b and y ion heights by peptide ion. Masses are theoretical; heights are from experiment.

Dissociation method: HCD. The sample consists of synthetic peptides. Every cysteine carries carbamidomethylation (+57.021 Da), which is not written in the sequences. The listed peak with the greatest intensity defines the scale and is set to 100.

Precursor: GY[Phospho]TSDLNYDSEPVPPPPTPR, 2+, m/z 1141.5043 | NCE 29
272.172 3 y2+
301.058 2 b2+
402.106 5 b3+
567.325 10 y5+
604.165 5 b5+
664.378 15 y6+
717.249 3 b6+
761.430 100 y7+
831.292 2 b7+
957.552 28 y9+
994.355 6 b8+
1086.594 5 y10+
1109.382 2 b9+
1173.626 6 y11+
1288.653 10 y12+
1325.457 2 b11+
1451.717 7 y13+
1521.578 6 b13+
1565.759 5 y14+

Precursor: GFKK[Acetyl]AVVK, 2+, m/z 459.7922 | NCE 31
147.113 99 y1+
205.097 13 b2+
246.181 48 y2+
287.671 3 b5++
333.192 6 b3+
337.205 7 b6++
345.250 11 y3+
357.747 82 y6++
416.287 36 y4+
431.281 37 y7++
503.298 20 b4+
574.335 35 b5+
586.392 100 y5+
673.403 61 b6+
714.487 88 y6+
772.472 23 b7+

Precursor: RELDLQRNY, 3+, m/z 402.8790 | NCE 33
182.081 20 y1+
286.151 27 b2+
296.124 3 y2+
399.235 22 b3+
452.225 19 y3+
456.257 8 b7++
513.278 10 b8++
514.262 100 b4+
580.284 35 y4+
627.346 6 b5+
693.368 5 y5+
755.405 2 b6+

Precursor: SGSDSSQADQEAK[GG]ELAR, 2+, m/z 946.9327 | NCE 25
175.119 19 y1+
232.093 3 b3+
246.156 24 y2+
347.120 9 b4+
359.240 24 y3+
434.152 15 b5+
488.283 44 y4+
521.184 6 b6+
649.242 18 b7+
686.844 8 y11++
720.279 25 b8+
730.421 28 y5+
773.876 36 y13++
801.458 46 y6+
831.390 19 y14++
835.306 25 b9+
874.906 24 y15++
903.417 6 y16++
930.500 42 y7+
963.365 12 b10+
1058.559 52 y8+
1092.408 13 b11+
1163.445 11 b12+
1173.586 87 y9+
1244.623 100 y10+
1372.682 32 y11+
1405.583 13 b13+
1459.714 22 y12+
1534.625 10 b14+
1546.746 5 y13+
1647.709 8 b15+
1718.746 6 b16+

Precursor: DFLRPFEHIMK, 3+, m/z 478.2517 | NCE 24
147.113 5 y1+
263.103 11 b2+
264.652 4 y4++
266.648 1 b4++
278.153 4 y2+
391.237 2 y3+
451.234 4 y7++
521.759 10 b8++
528.296 4 y4+
529.284 14 y8++
532.288 4 b4+
578.301 7 b9++
585.826 100 y9++
643.821 4 b10++
659.360 6 y10++
901.460 2 y7+
905.452 4 b7+

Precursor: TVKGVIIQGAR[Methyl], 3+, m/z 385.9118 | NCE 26
189.135 15 y1+
201.123 3 b2+
223.130 3 y4++
260.172 5 y2+
279.672 5 y5++
299.700 2 b6++
317.193 77 y3+
329.218 1 b3+
356.242 1 b7++
386.240 10 b4+
445.252 100 y4+
478.306 6 y9++
485.308 35 b5+
558.336 24 y5+
598.392 71 b6+
671.420 1 y6+
711.476 9 b7+
827.510 2 y8+

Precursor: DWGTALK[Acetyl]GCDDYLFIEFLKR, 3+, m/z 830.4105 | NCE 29
175.119 20 y1+
302.114 43 b2+
303.214 11 y2+
359.135 19 b3+
403.250 3 y6++
416.298 13 y3+
460.183 15 b4+
476.784 7 y7++
531.220 12 b5+
533.326 2 y8++
563.366 27 y4+
614.858 3 y9++
644.304 12 b6+
692.409 45 y5+
729.885 5 y11++
805.493 32 y6+
809.900 10 y12++
814.409 9 b7+
838.411 100 y13++
923.464 92 y14++
952.561 65 y7+
980.006 49 y15++
1015.524 37 y16++
1065.646 27 y8+
1066.048 11 y17++
1094.559 48 y18++
1228.709 18 y9+
1343.736 10 y10+
1458.763 8 y11+
1618.793 3 y12+
1675.815 21 y13+

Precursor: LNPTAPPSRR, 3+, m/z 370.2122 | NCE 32
175.119 33 y1+
228.134 22 b2+
258.156 12 y4++
306.682 93 y5++
342.201 44 y6++
392.725 63 y7++
418.252 2 y3+
441.251 100 y8++
498.273 18 y9++
515.305 20 y4+
612.358 30 y5+
683.395 10 y6+
784.442 9 y7+

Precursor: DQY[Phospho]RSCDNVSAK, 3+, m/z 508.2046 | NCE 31
147.113 22 y1+
218.150 12 y2+
244.093 11 b2+
305.182 32 y3+
404.250 12 y4+
503.160 3 b7++
518.293 13 y5+
518.746 8 y9++
560.182 5 b8++
609.716 1 b9++
633.320 16 y6+
640.260 100 y10++
653.232 3 b10++
704.290 3 y11++
793.351 3 y7+
880.383 1 y8+
890.286 1 b6+
1119.356 2 b8+

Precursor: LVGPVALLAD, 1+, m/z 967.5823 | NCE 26
270.181 2 b3+
318.166 2 y3+
367.234 8 b4+
431.250 3 y4+
466.302 16 b5+
502.287 6 y5+
537.340 68 b6+
650.424 100 b7+
698.408 14 y7+
755.430 33 y8+
763.508 58 b8+
834.545 28 b9+
854.498 1 y9+

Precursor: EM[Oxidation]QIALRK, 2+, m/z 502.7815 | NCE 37
147.113 6 y1+
244.171 2 y4++
277.085 12 b2+
303.214 15 y2+
364.742 2 y6++
405.144 5 b3+
416.298 23 y3+
438.260 5 y7++
487.335 100 y4+
600.419 55 y5+
728.478 64 y6+

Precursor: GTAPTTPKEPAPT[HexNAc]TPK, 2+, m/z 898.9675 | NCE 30
147.113 4 y1+
244.166 100 y2+
345.213 17 y3+
529.262 20 b6+
784.414 17 y13++
883.452 23 b9+
914.483 6 y7+
1051.542 31 b11+
1268.673 14 y10+

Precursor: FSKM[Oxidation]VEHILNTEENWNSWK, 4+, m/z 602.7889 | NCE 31
147.113 47 y1+
235.108 15 b2+
333.192 31 y2+
360.677 6 y5++
363.203 4 b3+
417.698 4 y6++
420.224 51 y3+
438.208 40 b7++
494.750 37 b8++
534.267 100 y4+
551.292 32 b9++
608.313 72 b10++
609.307 30 b5+
658.837 73 b11++
720.346 69 y5+
723.358 42 b12++
787.880 28 b13++
834.389 73 y6+
835.900 6 y13++
844.901 19 b14++
875.408 16 b7+
963.432 55 y7+
988.492 19 b8+
1101.576 12 b9+

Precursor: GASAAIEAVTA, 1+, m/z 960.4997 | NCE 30
191.103 9 y2+
287.135 31 b4+
358.172 100 b5+
471.256 50 b6+
600.299 54 b7+
671.336 83 b8+
770.404 28 b9+
871.452 15 b10+